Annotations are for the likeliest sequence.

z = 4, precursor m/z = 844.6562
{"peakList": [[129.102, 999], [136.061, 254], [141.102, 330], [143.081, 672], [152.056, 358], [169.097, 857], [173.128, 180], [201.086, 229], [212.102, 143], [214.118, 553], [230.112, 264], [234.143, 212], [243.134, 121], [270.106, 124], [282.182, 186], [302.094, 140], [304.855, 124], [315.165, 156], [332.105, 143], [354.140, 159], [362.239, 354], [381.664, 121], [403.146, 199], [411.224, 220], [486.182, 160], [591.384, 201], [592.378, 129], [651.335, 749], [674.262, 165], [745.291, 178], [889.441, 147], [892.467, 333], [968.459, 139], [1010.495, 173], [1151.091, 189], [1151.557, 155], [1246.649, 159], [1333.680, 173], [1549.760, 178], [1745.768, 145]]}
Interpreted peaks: {"y2": 234.143, "y3": 362.239, "y5": 591.384, "y8": 892.467, "y11": 1246.649, "y12": 1333.680, "y14": 1549.760, "y19++": 1010.495, "y22++": 1151.091, "b2": 143.081, "b3": 214.118, "b7": 674.262, "b8": 745.291, "y1-H2O": 129.102, "internal PAI": 282.182, "internal EKG": 315.165, "internal TDD": 332.105, "internal TDDA": 403.146, "internal PAIE": 411.224}
Possible peptides:
  AAAETDDATTQPAIENGAVTDSPEKGEDTKKSK (90%)
Mods: none | Elemental formula: C138H227N39O59 | Mass error: -0.1 ppm | Share of listed intensity explained: 52% | Bond coverage: 13 of 32 | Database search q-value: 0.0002 | Protein: ATP-dependent RNA helicase (CNMCM8927_006437, A0AAN6BPT0) | Protein positions: 25-57 | Precursor neutral mass: 3374.596 Da | Order not fixed by the main ion series: E4-D7, T9-Q11, P12-I14, E15-V19, T20-D21, P23-K25, G26-D28, T29-K30, S32-K33

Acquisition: Sample details: material: conidial surface peptides (trypsin shaving); medium: potato dextrose agar. The enzyme used for digestion was trypsin. MS instrument: Q Exactive HF.